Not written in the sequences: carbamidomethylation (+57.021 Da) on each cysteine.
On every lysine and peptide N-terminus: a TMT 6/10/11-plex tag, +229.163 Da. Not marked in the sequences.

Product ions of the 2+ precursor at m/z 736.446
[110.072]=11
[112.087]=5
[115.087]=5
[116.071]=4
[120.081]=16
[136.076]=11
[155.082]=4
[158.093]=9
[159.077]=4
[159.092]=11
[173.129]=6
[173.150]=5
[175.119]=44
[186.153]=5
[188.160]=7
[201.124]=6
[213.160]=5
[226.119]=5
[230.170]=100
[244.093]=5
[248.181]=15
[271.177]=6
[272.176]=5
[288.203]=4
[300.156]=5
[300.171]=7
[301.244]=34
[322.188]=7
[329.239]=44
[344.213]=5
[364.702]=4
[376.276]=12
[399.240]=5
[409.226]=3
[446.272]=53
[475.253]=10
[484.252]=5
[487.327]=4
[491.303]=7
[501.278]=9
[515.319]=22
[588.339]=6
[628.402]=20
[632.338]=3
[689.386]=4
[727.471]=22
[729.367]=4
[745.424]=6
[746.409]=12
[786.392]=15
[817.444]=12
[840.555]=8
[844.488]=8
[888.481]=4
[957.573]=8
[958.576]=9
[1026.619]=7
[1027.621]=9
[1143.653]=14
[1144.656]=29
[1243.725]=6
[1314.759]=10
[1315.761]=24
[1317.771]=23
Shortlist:
1) VWLVLADASLR (0.99)
Elemental formula: C66[13C]4H115N16[15N]O17
Calculated mass: 1470.8761 Da
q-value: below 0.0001
Observed mass: 1470.877 Da
Stretches of unproven order: A6-D7, A8-S9
Fragment annotation: y1 (175.119); y2 (288.203); y4 (446.272); y6 (632.338); y7 (745.424); y8 (844.488); y9 (957.573); y10 (1143.653); b1 (329.239); b2 (515.319); b3 (628.402); b4 (727.471); b5 (840.555); b7 (1026.619); y1-NH3 (158.093); y2-NH3 (271.177); y7-NH3^2+ (364.702); a1 (301.244); a2 (487.327); internal AS (159.077); internal SL-CO (173.129); internal SL (201.124); internal LV (213.160); internal WL-CO (272.176); internal LAD (300.156); internal WL (300.171); internal WLV (399.240); R-NH3 immonium (112.087); W immonium (159.092); whole tag (230.170); y9 13C (958.576); b7 13C (1027.621)

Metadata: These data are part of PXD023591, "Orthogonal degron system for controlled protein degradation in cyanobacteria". Biological source: Synechococcus elongatus PCC 7942 = FACHB-805. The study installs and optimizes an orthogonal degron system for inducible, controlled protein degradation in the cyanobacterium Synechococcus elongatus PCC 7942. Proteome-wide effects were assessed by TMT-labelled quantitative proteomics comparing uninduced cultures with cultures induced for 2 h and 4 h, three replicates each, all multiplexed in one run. Conditions of this sample: strain: PCC 7942; method: TMT labelling, nanoLC-MS/MS Q Exactive HF-X, HCD DDA; mixed conditions: uninduced, 2 h induced, 4 h induced degron system (3 replicates each). The digest was prepared with trypsin.